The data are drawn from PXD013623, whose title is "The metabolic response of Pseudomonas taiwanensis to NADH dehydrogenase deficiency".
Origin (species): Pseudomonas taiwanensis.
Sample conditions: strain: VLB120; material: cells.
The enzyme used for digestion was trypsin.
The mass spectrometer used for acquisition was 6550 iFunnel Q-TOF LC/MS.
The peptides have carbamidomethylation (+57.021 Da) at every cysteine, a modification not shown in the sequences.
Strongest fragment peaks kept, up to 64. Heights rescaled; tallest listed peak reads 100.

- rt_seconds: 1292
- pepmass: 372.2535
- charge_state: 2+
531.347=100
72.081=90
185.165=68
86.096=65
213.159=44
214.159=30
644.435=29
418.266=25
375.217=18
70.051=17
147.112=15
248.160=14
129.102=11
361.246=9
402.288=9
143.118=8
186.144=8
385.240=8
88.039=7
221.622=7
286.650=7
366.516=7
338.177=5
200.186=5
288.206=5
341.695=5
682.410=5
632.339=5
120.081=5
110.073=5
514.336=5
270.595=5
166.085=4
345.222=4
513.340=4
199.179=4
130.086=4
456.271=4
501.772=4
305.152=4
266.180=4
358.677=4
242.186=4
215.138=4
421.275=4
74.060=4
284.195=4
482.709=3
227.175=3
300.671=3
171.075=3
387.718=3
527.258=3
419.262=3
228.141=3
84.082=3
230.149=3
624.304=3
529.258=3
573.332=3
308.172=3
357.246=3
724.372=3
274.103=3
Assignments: 147.112 (y1), 248.160 (y2), 361.246 (y3), 418.266 (y4), 531.347 (y5), 266.180 (y5^2), 644.435 (y6), 213.159 (b2), 129.102 (y1-H2O), 130.086 (y1-NH3), 230.149 (y2-H2O), 513.340 (y5-H2O), 185.165 (a2), 199.179 (internal LL-CO), 215.138 (internal IT), 227.175 (internal LL), 284.195 (internal LLG), 72.081 (imm V), 74.060 (imm T), 84.082 (imm K-NH3), 86.096 (imm L/I)
First choice: VLLGITK
How sure: 0.99
Modified residues: none; Molecular formula: C35H66N8O9; Calculated monoisotopic mass: 742.4953 Da; Precursor error: -3.8 ppm; Share of listed intensity explained: 67%; Bond coverage: 6 of 6; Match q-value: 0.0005; Organism: Pseudomonas taiwanensis; Neutral mass: 742.492 Da; Stretches of unproven order: none